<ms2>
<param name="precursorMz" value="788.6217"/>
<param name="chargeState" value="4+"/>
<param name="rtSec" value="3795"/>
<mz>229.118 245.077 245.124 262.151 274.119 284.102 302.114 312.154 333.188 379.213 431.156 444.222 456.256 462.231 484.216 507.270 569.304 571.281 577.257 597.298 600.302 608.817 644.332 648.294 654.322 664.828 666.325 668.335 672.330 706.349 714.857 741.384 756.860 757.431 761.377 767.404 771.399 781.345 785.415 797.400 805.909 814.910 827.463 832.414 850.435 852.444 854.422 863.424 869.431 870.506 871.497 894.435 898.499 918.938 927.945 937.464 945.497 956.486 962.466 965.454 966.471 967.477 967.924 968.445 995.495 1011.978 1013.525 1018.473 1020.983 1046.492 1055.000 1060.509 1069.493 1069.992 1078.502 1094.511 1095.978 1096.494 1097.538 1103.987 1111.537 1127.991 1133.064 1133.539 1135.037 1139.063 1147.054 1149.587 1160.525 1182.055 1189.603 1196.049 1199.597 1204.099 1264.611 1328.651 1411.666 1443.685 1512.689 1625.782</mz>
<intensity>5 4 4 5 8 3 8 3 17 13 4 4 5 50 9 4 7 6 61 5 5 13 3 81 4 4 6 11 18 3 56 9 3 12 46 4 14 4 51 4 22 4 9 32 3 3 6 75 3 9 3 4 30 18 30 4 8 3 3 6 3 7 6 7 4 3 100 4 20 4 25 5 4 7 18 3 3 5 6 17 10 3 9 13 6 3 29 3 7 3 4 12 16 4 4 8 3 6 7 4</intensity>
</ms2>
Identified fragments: 229.118 (internal-LD) | 245.077 (internal-ED) | 245.124 (y2-17) | 262.151 (y2) | 274.119 (internal-DW-28) | 302.114 (internal-DW) | 333.188 (y3) | 431.156 (internal-DWE) | 444.222 (y4-18) | 456.256 (b4) | 462.231 (y4) | 484.216 (internal-PDRD) | 507.270 (b9^2+) | 571.281 (b5) | 577.257 (y5) | 597.298 (internal-PDRDL) | 600.302 (b10^2+) | 608.817 (y11^2+) | 644.332 (a6) | 648.294 (y6) | 654.322 (b6-18) | 664.828 (b11^2+) | 666.325 (y12^2+) | 668.335 (internal-PDRDLA) | 672.330 (b6) | 706.349 (y13-17^2+) | 714.857 (y13^2+) | 756.860 (b13-98^2+) | 761.377 (y7) | 767.404 (b7-18) | 771.399 (y14^2+) | 785.415 (b7) | 805.909 (y15-98^2+) | 832.414 (y8) | 863.424 (y16-98^2+) | 870.506 (a8) | 898.499 (b8) | 927.945 (y17-98^2+) | 945.497 (y9) | 967.924 (y17-18^2+) | 1013.525 (b9) | 1020.983 (y18-98^2+) | 1055.000 (b18-98^2+) | 1078.502 (y19-98^2+) | 1103.987 (b18^2+) | 1111.537 (b19-98^2+) | 1135.037 (y20-98^2+) | 1147.054 (b20-98^2+) | 1160.525 (b19^2+) | 1196.049 (b20^2+) | 1199.597 (b10) | 1328.651 (b11) | 1411.666 (y13-17) | 1443.685 (b12) | 1512.689 (b13-98) | 1625.782 (b14-98)
ID: GELRDTILDWEDS[+79.9663]LPDRDLALADEASR - almost certain
Theoretical neutral mass: 3150.4507 Da
Explained intensity: 81%
Cleavages seen: 21 of 26
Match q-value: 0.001
From protein: NAD-dependent protein deacylase sirtuin-6 (SIRT6, Q8N6T7)
Location: 179-205
Organism: Homo sapiens
Neutral mass: 3150.458 Da
Residues the ladder does not order: G1-R4, R17-D18, S26-R27

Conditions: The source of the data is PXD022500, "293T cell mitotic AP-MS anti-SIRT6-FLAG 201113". Sample origin: Homo sapiens. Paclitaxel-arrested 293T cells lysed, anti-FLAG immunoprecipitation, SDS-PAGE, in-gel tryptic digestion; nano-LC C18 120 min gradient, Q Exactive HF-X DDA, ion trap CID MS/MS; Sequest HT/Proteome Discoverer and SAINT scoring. The enzyme used for digestion was trypsin. Which fragmentation method? HCD.